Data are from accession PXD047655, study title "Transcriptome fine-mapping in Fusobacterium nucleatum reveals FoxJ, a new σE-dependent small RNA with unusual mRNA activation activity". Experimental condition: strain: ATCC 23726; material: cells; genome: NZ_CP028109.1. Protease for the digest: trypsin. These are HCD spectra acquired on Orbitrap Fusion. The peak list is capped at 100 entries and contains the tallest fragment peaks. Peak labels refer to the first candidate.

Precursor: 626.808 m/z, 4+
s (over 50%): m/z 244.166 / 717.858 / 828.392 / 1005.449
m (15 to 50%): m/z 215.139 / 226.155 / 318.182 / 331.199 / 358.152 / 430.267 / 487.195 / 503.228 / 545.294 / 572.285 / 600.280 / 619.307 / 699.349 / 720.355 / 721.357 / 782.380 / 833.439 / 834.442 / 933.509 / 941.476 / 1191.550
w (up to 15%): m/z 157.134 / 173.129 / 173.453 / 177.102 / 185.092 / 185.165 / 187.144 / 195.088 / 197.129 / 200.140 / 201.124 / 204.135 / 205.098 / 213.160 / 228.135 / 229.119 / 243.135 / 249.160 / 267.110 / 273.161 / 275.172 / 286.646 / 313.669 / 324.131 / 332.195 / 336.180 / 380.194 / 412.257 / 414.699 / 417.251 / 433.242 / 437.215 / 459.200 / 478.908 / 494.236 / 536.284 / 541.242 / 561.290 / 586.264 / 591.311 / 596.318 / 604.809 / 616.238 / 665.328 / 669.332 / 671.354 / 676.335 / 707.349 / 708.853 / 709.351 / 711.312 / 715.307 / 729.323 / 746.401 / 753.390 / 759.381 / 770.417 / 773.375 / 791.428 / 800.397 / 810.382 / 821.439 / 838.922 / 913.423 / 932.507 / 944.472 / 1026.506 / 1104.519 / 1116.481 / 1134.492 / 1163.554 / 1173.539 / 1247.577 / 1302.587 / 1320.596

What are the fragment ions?
m/z 185.092: internal-SP
m/z 185.165: internal-IV-CO
m/z 195.088: internal-GH
m/z 201.124: internal-VE-CO
m/z 213.160: internal-IV
m/z 215.139: internal-EI-CO
m/z 226.155: y2-H2O
m/z 229.119: internal-VE
m/z 243.135: internal-EI
m/z 244.166: y2
m/z 267.110: internal-HE
m/z 324.131: internal-GHE
m/z 331.199: y3
m/z 358.152: b3
m/z 380.194: internal-HEI
m/z 412.257: y4-H2O
m/z 414.699: b7^2
m/z 430.267: y4
m/z 437.215: internal-GHEI
m/z 459.200: a4
m/z 478.908: y12^3
m/z 487.195: b4
m/z 545.294: y5
m/z 572.285: a5
m/z 596.318: internal-PERVN
m/z 600.280: b5
m/z 604.809: y10^2
m/z 669.332: y11^2
m/z 671.354: a6
m/z 676.335: y6
m/z 699.349: b6
m/z 708.853: y12-H2O^2
m/z 709.351: y12-NH3^2
m/z 717.858: y12^2
m/z 759.381: internal-PERVNY
m/z 773.375: y13-H2O^2
m/z 782.380: y13^2
m/z 800.397: a7
m/z 810.382: b7-H2O
m/z 828.392: b7
m/z 838.922: y14^2
m/z 941.476: b8
m/z 944.472: y16-NH3^2

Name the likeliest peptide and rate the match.
* YGHEIVEIEPERVNYMDVSPK | confident
Likely interfering peptide: GFIVLTGETGAGK (2+), giving y2 204.135, b2 205.098, y3 275.172, b3 318.182, y4 332.195, b4 417.251, y5 433.242, y7 619.307, y8 720.355, y9 833.439, y10 932.507